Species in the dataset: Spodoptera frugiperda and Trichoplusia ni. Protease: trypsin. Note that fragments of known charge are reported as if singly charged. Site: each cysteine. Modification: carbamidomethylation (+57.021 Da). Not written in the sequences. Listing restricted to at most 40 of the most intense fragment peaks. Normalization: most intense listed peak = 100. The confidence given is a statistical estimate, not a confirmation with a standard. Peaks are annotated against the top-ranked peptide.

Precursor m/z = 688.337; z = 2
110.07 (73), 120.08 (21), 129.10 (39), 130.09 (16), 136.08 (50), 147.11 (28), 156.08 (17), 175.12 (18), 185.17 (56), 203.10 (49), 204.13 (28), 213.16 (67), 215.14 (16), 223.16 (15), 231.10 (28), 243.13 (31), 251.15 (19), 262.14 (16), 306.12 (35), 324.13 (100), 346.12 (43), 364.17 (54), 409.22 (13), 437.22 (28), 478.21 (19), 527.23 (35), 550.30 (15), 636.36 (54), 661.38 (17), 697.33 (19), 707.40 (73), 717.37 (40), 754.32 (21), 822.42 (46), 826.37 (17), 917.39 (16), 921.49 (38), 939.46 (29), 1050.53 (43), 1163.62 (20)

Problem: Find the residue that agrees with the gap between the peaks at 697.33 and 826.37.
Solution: For a gap of 129.04, the match is glutamate (E), with residue mass 129.04.

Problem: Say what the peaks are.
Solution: y1 +K = 147.11, y2 +G = 204.13, y3 +C = 364.17, y4 +Y = 527.23, y6 +GI = 697.33, y7 +E = 826.37, y8 +L = 939.46, b3 +ADH = 324.13, b4 +L = 437.22, b5 +L = 550.30, y1-H2O = 129.10, y1-NH3 = 130.09, b3-H2O = 306.12, a4 = 409.22, Imm-H = 110.07, Imm-Y = 136.08

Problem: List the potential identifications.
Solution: {"ADHLLEGIYCGK": "99%"}

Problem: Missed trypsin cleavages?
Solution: Zero missed sites.

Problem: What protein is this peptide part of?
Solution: DnaJ homolog subfamily C member 25 homolog (SFRICE024436.2, A0A2H1WUS9, Spodoptera frugiperda), residues 23 to 34; number of other genes with the same peptide: 1.

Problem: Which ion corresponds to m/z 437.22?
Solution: The peak at m/z 437.22 is the ion b4, which here means the first 4 residues (ADHL), charge 1+.

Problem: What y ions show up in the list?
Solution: y1, y2, y3, y4, y6, y7 and y8.